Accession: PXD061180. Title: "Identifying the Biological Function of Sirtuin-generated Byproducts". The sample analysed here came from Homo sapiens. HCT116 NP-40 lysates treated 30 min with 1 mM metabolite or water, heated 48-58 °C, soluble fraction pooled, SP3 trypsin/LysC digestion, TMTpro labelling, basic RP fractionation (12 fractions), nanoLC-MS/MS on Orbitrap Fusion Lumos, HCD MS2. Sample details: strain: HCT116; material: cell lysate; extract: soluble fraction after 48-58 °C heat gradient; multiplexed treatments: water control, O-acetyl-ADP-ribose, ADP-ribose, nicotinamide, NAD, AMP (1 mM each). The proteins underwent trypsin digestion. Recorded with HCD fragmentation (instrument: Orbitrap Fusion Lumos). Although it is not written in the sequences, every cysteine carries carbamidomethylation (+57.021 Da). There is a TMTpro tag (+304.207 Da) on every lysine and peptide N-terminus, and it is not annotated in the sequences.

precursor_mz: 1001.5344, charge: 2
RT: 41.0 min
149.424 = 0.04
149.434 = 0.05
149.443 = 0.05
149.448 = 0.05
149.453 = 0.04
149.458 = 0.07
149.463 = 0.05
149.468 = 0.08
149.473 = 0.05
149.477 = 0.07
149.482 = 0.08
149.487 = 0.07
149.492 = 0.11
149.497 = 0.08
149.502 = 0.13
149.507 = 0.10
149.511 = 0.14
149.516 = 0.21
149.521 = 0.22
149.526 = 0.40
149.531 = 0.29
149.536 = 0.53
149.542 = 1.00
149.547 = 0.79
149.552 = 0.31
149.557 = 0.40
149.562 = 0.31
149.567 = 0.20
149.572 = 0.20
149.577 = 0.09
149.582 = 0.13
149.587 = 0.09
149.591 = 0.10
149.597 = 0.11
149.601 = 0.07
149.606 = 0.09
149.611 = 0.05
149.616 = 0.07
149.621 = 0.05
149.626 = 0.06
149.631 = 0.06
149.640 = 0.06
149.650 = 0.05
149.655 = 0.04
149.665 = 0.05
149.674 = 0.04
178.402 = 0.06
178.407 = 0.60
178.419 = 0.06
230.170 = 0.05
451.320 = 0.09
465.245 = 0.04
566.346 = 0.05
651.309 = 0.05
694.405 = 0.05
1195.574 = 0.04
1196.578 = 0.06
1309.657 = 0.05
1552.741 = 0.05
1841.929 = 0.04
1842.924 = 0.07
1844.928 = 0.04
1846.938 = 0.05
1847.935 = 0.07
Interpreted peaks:
y1+	451.320
y2+	566.346
y3+	694.405
b1+	465.245
b3+	651.309
b8+	1195.574
Hits:
- CADCGTILLQDK (65%)
Measured neutral mass: 2001.054 Da